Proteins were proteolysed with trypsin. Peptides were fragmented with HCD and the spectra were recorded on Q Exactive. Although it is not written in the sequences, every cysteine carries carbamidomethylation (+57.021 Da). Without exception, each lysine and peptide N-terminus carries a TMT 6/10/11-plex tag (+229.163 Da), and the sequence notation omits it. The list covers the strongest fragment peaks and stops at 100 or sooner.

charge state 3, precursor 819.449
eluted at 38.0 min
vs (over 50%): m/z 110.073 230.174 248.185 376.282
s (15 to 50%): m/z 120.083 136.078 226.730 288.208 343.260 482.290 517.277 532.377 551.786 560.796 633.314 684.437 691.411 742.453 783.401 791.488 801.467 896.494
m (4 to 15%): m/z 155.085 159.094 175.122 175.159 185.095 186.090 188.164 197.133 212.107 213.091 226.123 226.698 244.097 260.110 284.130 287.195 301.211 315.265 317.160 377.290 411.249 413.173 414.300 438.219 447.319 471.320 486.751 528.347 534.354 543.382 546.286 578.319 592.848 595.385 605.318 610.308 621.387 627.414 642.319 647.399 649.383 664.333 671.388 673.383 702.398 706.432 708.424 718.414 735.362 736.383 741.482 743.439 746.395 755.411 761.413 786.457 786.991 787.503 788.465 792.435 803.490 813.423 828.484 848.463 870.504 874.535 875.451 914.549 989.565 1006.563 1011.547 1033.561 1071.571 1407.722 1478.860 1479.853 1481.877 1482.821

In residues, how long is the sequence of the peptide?
Residue count: 18.

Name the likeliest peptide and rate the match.
FYNELHSYLADAGVDGVK
Conf.: 99%

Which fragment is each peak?
110.07 -> Imm-H | 120.08 -> Imm-F | 136.08 -> Imm-Y | 230.17 -> intact tag | 244.10 -> DAG internal | 376.28 -> y(1) | 377.29 -> y(1) iso1 | 517.28 -> b(6)(2+) | 532.38 -> y(3) | 551.79 -> b(7)-H2O(2+) | 560.80 -> b(7)(2+) | 633.31 -> b(8)-H2O(2+) | 642.32 -> b(8)(2+) | 647.40 -> y(4) | 755.41 -> a(4) | 783.40 -> b(4) | 786.46 -> y(6)-NH3 | 803.49 -> y(6) | 813.42 -> parent-H2O(3+) | 828.48 -> y(14)-H2O(2+) | 874.54 -> y(7) | 896.49 -> b(5) | 989.57 -> y(8) | 1033.56 -> b(6)

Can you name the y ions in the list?
y1, y3, y4, y6, y7 and y8.